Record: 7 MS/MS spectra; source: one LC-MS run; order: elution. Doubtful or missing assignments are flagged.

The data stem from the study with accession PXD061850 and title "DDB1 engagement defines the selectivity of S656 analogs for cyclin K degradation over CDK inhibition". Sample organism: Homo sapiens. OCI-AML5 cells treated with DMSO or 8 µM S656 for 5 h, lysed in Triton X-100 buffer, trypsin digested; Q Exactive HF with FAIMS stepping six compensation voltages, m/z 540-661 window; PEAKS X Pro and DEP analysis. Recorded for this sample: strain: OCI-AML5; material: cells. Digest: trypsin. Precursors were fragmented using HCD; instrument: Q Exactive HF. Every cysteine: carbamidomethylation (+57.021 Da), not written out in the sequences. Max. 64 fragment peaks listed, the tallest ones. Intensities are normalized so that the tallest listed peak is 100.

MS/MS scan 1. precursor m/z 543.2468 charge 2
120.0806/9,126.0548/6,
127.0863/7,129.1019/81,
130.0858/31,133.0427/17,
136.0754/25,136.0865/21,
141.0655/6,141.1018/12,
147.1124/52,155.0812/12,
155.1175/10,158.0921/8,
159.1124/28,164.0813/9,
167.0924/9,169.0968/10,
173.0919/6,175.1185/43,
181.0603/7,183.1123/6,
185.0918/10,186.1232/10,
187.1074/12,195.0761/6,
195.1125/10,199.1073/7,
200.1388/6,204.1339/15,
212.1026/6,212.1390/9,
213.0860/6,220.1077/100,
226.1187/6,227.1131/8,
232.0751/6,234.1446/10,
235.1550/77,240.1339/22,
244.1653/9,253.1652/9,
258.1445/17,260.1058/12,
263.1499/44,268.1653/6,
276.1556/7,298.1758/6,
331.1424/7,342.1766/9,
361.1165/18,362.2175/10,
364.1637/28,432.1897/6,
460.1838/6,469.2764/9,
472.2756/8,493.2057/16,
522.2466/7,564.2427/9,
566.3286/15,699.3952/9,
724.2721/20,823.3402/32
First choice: [Delta:H(2)C(2)]-VHVCAECGK, 90%
Matched peaks: 129.10 y1-H2O, 130.09 y1-NH3, 133.04 immonium C(cam), 147.11 y1, 186.12 y2-H2O, 187.11 y2-NH3, 204.13 y2, 235.16 a2, 263.15 b2, 331.14 internal VCA, 361.12 internal CAE, 362.22 b3, 364.16 y3, 460.18 internal VCAE, 493.21 y4, 522.25 b4, 564.24 y5, 724.27 y6, 823.34 y7

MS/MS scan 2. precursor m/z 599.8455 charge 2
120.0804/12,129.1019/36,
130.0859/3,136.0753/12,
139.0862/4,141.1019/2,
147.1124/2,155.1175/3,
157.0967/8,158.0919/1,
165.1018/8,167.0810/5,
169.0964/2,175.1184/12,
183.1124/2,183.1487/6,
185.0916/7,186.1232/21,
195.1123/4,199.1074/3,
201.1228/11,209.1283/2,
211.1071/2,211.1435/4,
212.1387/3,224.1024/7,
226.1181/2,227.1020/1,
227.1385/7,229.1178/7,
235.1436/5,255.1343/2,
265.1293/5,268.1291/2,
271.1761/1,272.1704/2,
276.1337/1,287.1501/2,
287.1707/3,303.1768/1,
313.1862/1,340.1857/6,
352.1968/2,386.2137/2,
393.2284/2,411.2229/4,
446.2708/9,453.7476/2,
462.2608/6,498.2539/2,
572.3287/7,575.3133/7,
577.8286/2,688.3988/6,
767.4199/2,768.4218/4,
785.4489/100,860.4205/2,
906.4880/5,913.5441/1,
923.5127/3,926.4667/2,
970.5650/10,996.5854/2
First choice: [Delta:H(2)C(2)]-TTGKPIEASIR, 85%
Matched peaks: 158.09 y1-NH3, 175.12 y1, 183.15 internal PI-CO, 186.12 internal GK, 201.12 a2, 211.11 b2-H2O, 211.14 internal PI, 229.12 b2, 268.13 b3-H2O, 271.18 y2-NH3, 287.17 internal TGK, 340.19 internal PIE, 393.23 y7^2, 411.22 internal PIEA, 446.27 y4, 498.25 internal PIEAS, 575.31 y5, 688.40 y6, 768.42 y7-NH3, 785.45 y7, 913.54 y8, 970.57 y9

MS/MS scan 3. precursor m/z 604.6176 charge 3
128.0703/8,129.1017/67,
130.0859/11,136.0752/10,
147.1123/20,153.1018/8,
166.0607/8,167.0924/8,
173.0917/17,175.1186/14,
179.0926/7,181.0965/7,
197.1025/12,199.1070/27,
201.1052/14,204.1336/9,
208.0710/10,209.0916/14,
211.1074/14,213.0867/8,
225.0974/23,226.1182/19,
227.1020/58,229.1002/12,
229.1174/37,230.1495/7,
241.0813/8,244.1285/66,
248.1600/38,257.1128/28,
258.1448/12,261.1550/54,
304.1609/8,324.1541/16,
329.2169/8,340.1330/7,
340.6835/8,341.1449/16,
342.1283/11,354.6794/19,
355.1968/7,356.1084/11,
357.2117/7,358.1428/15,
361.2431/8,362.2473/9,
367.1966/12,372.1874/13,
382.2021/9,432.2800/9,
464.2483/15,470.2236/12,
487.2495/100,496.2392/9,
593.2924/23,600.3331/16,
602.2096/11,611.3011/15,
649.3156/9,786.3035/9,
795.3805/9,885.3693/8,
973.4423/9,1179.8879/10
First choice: [Delta:H(2)C(2)]-ETKPEPMEEDLPENK, 90%
Matched peaks: 128.07 a1, 129.10 y1-H2O, 130.09 y1-NH3, 147.11 y1, 199.11 internal PE-CO, 201.11 internal PM-CO, 209.09 internal PE-H2O, 227.10 internal PE, 229.10 internal PM, 229.12 a2, 230.15 internal TK, 244.13 y4^2, 257.11 b2, 261.16 y2, 324.15 internal PEP, 340.13 internal EPM-H2O, 341.14 internal PEN, 354.68 b6^2, 355.20 internal KPE, 357.21 a3, 358.14 internal EPM, 367.20 b3-H2O, 372.19 y3-H2O, 464.25 b4-H2O, 470.22 y4-NH3, 487.25 y4, 593.29 b5-H2O, 600.33 y5, 602.21 internal PMEED, 611.30 b5, 973.44 y8

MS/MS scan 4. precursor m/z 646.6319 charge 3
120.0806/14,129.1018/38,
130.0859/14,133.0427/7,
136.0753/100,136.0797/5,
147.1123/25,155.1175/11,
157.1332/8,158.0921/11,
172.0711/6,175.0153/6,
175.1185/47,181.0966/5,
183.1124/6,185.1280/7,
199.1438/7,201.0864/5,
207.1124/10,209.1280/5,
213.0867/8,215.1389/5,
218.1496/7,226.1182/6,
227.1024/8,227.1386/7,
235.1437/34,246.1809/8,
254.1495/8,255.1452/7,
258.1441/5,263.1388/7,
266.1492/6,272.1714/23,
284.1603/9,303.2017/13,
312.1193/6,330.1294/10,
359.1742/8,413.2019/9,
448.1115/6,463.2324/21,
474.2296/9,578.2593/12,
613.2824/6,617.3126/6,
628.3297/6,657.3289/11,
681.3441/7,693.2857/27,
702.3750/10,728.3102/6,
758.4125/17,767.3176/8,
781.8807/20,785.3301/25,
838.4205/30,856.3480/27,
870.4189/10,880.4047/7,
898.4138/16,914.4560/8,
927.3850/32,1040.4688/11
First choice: [Delta:H(2)C(2)]-EKEAEDGIIAYDDCGVK, 90%
Matched peaks: 129.10 y1-H2O, 130.09 y1-NH3, 133.04 immonium C(cam), 136.08 immonium Y, 147.11 y1, 157.13 internal IA-CO, 185.13 internal IA, 201.09 internal EA, 246.18 y2, 258.14 internal KE, 266.15 b2-H2O, 284.16 b2, 303.20 y3, 312.12 internal EAE-H2O, 330.13 internal EAE, 413.20 b3, 448.11 internal DDCG, 463.23 y4, 578.26 y5, 613.28 b5, 693.29 y6, 728.31 b6, 767.32 b7-H2O, 785.33 b7, 856.35 y7, 870.42 a8, 880.40 b8-H2O, 898.41 b8, 927.39 y8, 1040.47 y9

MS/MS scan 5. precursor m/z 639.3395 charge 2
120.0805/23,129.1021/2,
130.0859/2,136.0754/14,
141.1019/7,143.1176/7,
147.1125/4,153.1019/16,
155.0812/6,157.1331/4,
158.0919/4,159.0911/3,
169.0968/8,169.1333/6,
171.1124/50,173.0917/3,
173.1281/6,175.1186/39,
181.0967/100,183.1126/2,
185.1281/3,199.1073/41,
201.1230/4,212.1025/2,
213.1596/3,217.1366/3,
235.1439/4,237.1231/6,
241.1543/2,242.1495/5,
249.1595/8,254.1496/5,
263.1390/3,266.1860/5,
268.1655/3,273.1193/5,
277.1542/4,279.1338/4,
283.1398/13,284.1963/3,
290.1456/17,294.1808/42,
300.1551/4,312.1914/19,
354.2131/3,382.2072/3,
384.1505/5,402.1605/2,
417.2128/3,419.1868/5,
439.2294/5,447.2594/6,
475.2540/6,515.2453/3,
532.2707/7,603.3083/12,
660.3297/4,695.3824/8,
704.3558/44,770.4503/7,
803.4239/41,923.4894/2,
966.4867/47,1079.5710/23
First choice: [Delta:H(2)C(2)]-ATLYVTAIEDR, 85%
Matched peaks: 136.08 immonium Y, 155.08 internal TA-H2O, 157.13 internal AI-CO, 158.09 y1-NH3, 171.11 a2, 173.09 internal TA, 173.13 internal VT-CO, 175.12 y1, 181.10 b2-H2O, 183.11 internal VT-H2O, 185.13 internal AI, 199.11 b2, 201.12 internal VT, 235.14 internal YV-CO, 249.16 internal LY-CO, 263.14 internal YV, 273.12 y2-NH3, 277.15 internal LY, 284.20 a3, 290.15 y2, 294.18 b3-H2O, 312.19 b3, 402.16 y3-NH3, 419.19 y3, 447.26 a4, 475.25 b4, 515.25 y4-NH3, 532.27 y4, 603.31 y5, 704.36 y6, 803.42 y7, 966.49 y8, 1079.57 y9

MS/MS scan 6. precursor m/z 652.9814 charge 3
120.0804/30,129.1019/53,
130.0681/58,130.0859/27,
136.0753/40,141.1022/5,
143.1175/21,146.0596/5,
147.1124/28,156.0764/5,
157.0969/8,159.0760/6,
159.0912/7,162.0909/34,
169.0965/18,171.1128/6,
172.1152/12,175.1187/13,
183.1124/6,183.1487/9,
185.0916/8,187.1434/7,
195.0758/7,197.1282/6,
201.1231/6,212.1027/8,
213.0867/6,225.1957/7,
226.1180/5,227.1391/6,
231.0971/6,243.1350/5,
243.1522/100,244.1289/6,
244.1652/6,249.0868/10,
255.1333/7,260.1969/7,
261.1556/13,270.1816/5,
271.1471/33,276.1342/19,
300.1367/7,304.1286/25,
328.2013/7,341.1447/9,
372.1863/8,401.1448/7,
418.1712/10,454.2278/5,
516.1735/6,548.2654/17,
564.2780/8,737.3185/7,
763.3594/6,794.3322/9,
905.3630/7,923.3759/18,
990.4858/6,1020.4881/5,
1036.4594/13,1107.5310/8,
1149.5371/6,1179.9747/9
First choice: [Delta:H(2)C(2)]-YNNPAMLHNIDQEMLK, 35%
Matched peaks: 129.10 y1-H2O, 130.09 y1-NH3, 136.08 immonium Y, 147.11 y1, 162.09 a1, 260.20 y2, 276.13 a2, 300.14 internal PAM, 304.13 b2, 401.14 b3-NH3, 418.17 b3, 564.28 y9^2, 763.36 y6, 990.49 y8

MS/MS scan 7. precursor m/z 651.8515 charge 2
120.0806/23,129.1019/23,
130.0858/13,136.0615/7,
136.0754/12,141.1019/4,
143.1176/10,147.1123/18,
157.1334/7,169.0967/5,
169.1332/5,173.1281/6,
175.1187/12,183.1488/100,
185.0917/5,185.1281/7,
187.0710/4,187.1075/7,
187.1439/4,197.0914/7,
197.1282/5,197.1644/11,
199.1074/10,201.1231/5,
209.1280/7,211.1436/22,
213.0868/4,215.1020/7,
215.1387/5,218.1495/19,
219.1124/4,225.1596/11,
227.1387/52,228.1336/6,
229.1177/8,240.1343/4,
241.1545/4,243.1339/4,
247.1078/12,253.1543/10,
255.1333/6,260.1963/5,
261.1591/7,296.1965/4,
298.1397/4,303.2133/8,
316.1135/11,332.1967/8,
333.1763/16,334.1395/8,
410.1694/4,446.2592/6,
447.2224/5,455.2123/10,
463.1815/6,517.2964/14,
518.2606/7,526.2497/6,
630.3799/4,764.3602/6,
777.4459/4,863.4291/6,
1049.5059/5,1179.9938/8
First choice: [Delta:H(2)C(2)]-ALEDAFLAIDAK, 90%
Matched peaks: 120.08 immonium F, 129.10 y1-H2O, 130.09 y1-NH3, 147.11 y1, 183.15 a2, 201.12 y2-NH3, 211.14 b2, 218.15 y2, 316.11 internal EDA, 332.20 internal AFL, 333.18 y3, 334.14 internal DAF, 446.26 y4, 447.22 internal DAFL, 455.21 b4, 463.18 internal EDAF, 517.30 y5, 526.25 b5, 630.38 y6, 777.45 y7